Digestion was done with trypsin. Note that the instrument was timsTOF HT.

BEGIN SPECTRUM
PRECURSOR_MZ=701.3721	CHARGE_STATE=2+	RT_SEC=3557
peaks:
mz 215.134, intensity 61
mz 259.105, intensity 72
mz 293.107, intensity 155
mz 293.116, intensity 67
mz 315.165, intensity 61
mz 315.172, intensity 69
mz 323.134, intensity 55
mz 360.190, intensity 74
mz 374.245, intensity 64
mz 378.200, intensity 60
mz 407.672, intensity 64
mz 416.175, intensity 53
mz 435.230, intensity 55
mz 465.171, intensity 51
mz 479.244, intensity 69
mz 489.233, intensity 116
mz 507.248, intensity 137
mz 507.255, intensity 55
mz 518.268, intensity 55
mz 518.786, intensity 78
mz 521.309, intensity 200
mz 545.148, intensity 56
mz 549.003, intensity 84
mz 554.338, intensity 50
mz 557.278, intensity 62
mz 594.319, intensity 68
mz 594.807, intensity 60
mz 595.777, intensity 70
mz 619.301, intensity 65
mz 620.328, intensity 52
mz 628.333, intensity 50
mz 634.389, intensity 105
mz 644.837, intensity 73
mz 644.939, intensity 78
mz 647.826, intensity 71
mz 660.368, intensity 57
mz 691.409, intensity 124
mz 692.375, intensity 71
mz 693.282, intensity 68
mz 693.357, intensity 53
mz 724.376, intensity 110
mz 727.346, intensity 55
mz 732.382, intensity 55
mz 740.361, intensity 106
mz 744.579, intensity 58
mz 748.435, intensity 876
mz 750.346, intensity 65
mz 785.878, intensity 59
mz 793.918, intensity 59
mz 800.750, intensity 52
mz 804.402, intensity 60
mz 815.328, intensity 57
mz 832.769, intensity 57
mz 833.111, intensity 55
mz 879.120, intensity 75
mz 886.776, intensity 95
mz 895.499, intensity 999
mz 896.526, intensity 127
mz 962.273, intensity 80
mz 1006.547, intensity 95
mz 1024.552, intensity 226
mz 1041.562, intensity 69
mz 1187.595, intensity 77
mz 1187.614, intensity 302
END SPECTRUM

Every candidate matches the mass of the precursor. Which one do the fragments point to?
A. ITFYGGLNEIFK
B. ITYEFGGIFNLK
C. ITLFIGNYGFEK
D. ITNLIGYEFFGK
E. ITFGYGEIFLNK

ITYEFGGIFNLK, candidate B.

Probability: 99%
Labelled peaks:
293.116,int YE
360.190,b(3)-H2O
374.245,y(3)
378.200,b(3)
489.233,b(4)-H2O
507.248,b(4)
521.309,y(4)
594.319,y(10)^2
634.389,y(5)
644.837,y(11)^2
691.409,y(6)
692.375,p-H2O^2
748.435,y(7)
750.346,b(7)-H2O
895.499,y(8)
1006.547,y(9)-H2O
1024.552,y(9)
1187.614,y(10)